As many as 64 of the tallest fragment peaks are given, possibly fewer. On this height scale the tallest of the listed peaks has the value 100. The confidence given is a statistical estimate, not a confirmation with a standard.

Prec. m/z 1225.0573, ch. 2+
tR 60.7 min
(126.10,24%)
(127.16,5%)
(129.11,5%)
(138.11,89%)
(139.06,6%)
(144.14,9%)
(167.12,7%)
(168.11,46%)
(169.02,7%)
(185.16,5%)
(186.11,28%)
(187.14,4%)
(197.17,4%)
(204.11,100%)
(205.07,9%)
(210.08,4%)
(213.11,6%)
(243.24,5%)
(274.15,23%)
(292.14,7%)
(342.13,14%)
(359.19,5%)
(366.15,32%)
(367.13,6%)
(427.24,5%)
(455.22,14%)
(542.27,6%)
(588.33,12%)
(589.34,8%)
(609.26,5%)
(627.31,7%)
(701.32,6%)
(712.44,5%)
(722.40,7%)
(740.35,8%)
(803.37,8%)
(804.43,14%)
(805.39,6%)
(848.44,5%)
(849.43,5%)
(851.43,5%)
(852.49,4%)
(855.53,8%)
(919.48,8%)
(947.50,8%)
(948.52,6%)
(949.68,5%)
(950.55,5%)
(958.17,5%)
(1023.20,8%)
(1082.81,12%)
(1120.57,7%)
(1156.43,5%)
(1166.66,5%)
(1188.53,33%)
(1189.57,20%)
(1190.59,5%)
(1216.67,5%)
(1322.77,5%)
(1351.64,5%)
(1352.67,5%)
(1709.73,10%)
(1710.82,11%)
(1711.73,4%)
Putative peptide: SPTPDELPTC[Carbamidomethyl]YPGDDWSGVSLR (confidence 90%)
Monoisotopic mass: 2448.0904 Da; Explained intensity: 34%; Backbone bonds with an ion: 8 of 21
Annotated peaks:
y7	804.43
y8	919.48
y11	1188.53
y12	1351.64
y15	1709.73
y15 2+	855.53
y19 2+	1082.81
b2	185.16
b6	627.31
b7	740.35
b2-H2O	167.12
b2-NH3	168.11
b4-NH3	366.15
b6-H2O	609.26
b7-H2O	722.40
a7	712.44
b4-NH3 isotope	367.13
y7 isotope	805.39
y11 isotope	1189.57
y12 isotope	1352.67
y15 isotope	1710.82

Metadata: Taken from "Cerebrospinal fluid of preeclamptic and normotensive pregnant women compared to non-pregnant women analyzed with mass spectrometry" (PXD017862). The material is from Homo sapiens. Recorded for this sample: material: cerebrospinal fluid; clinical group: preeclampsia. The protease used was trypsin. Instrument used: Orbitrap Fusion Lumos. Fragment m/z values are accurate only to about 0.5.